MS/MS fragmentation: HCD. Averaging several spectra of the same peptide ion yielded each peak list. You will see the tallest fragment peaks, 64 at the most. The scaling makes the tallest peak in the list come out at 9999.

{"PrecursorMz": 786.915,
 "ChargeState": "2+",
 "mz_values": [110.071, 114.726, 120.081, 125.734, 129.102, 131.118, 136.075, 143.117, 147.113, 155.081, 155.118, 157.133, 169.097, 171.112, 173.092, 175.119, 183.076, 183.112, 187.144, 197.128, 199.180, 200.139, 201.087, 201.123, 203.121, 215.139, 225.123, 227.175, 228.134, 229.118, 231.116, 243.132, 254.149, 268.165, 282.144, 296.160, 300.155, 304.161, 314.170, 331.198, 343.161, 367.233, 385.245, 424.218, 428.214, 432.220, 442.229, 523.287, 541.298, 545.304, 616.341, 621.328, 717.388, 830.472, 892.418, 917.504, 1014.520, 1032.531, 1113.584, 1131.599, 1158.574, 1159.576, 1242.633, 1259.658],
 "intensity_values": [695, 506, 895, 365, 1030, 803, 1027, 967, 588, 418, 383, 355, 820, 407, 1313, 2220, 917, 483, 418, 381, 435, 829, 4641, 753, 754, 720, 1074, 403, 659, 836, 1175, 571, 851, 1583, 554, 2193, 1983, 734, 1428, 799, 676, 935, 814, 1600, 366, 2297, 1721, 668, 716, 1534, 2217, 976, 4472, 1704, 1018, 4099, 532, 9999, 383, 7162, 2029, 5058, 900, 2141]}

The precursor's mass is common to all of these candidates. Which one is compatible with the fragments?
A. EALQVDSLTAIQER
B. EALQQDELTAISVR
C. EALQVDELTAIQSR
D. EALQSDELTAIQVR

EALQVDSLTAIQER, option A. Match counts for b and y ions: 15 for A, 6 for B, 9 for C and 6 for D.

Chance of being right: 99%
Interpreted peaks:
ion	m/z
y1 +R	175.119
y2 +E	304.161
y3 +Q	432.220
y4 +I	545.304
y5 +A	616.341
y6 +T	717.388
y7 +L	830.472
y8 +S	917.504
y9 +D	1032.531
y10 +V	1131.599
y11 +Q	1259.658
b2 +EA	201.087
b3 +L	314.170
b4 +Q	442.229
b5 +V	541.298
y9-H2O	1014.520
y10-H2O	1113.584
y11-NH3	1242.633
y11-H2O(2+)	621.328
b2-H2O	183.076
b3-H2O	296.160
b4-H2O	424.218
b5-H2O	523.287
a2	173.092
SL-H2O internal	183.112
LT-CO internal	187.144
LT-H2O internal	197.128
QV-CO internal	200.139
SL internal	201.123
LT internal	215.139
QV internal	228.134
QVD internal	343.161